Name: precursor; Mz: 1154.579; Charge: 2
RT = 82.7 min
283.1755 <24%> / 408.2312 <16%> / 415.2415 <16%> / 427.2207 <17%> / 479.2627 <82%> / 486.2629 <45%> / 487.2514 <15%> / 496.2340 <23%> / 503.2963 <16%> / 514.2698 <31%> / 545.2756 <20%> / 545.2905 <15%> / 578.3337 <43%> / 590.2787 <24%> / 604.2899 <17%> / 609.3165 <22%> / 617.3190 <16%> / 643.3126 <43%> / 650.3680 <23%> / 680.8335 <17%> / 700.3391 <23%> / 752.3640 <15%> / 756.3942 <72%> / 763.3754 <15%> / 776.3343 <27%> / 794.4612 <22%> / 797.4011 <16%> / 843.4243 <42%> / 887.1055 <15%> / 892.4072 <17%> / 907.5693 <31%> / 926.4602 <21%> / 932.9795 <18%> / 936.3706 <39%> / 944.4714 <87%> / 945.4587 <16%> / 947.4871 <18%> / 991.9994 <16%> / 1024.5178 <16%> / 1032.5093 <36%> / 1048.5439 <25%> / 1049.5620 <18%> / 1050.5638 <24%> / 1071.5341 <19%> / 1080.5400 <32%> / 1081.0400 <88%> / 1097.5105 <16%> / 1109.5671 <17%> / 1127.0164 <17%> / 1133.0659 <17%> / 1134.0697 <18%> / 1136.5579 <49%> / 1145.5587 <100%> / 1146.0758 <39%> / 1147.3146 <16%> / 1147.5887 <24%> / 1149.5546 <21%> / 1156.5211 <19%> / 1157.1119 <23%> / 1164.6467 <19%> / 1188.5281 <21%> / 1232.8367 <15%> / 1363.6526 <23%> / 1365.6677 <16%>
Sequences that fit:
1) VPETYGEC(cam)PILTGEIAVAFNK, very likely
Mods: carbamidomethylation on C8 | Chemical formula: C104H162N24O33S | Calculated mass: 2307.1457 Da | Intensity explained: 26% | Backbone bonds with an ion: 9 of 20 | Precursor neutral mass: 2307.143 Da
Assignments: 408.23 is y3 | 479.26 is y4 | 578.33 is y5 | 1049.56 is y10 | 992.00 is y18 2+ | 427.22 is b4 | 590.28 is b5 | 776.33 is b7 | 936.37 is b8 | 932.98 is y17-NH3 2+ | 1145.56 is prec-H2O 2+ | 1146.08 is prec-NH3 2+ | 1050.56 is y10 13C

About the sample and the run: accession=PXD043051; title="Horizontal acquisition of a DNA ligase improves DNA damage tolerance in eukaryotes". Sample source (organism): Adineta vaga. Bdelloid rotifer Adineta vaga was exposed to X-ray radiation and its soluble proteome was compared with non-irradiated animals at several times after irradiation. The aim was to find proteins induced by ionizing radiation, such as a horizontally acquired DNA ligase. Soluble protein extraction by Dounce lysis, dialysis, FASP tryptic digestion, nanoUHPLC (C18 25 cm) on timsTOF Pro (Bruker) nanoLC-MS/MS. Recorded for this sample: material: whole animal soluble protein extract. Proteolysis: trypsin. Measurements were performed with timsTOF Pro as the instrument.